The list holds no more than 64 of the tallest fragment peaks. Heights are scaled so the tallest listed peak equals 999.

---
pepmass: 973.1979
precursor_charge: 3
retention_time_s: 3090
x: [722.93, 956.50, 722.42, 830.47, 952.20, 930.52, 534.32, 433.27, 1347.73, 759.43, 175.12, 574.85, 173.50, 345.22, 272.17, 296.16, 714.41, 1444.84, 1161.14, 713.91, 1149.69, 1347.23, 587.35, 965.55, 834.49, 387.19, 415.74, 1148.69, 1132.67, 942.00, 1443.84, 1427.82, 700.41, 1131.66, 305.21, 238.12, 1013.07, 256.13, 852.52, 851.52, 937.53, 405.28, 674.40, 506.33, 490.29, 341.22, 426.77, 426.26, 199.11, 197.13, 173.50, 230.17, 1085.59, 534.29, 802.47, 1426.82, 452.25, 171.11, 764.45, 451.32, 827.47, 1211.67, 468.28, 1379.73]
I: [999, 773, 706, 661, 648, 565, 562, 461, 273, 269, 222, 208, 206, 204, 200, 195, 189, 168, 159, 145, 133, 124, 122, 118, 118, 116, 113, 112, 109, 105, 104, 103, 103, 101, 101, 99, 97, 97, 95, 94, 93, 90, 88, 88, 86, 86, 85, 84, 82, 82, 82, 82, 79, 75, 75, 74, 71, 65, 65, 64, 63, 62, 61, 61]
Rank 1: (+304.21)-QTPQAPTGLM(+15.99)EPPTPVTPVVQRPR
ID confidence: high, 90%
Lower-ranked matches: none close
Elemental formula: C122[13C]7H214N34[15N]2O38S; Monoisotopic mass: 2916.5816 Da; Precursor mass error: -3.3 ppm; Bond coverage: 10 of 23; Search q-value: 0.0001; Species: Rattus norvegicus; Order not shown by the fragments: P3-Q4, P6-G8, L9-E11, P12-T14, P15-T17, P18-R22
Explained peaks:
175.12,y(1)
238.12,int. PTG-18
256.13,int. PTG
272.17,y(2)
296.16,int. PPT
305.21,intact tag
405.28,a(1)
426.26,y(7)^2
426.77,y(7)^2+i
433.27,b(1)
468.28,y(8)-17^2
506.33,a(2)
534.32,b(2)
574.85,y(10)^2
713.91,y(13)-17^2
714.41,y(13)-17^2+i
722.42,y(13)^2
722.93,y(13)^2+i
759.43,b(4)
802.47,a(5)
830.47,b(5)
834.49,y(7)-17
851.52,y(7)
852.52,y(7)+i
1085.59,b(8)
1131.66,y(10)-17
1132.67,y(10)-17+i
1148.69,y(10)
1149.69,y(10)+i
1426.82,y(13)-17
1427.82,y(13)-17+i
1443.84,y(13)
1444.84,y(13)+i

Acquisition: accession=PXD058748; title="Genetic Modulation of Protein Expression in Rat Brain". The sample was sourced from Rattus norvegicus. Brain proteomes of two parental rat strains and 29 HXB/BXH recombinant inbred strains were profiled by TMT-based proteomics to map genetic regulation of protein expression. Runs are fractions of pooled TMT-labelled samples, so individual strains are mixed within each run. Sample conditions: material: whole brain. Cleaved with trypsin. The mass spectrometer used was Orbitrap Fusion, with HCD as the fragmentation method.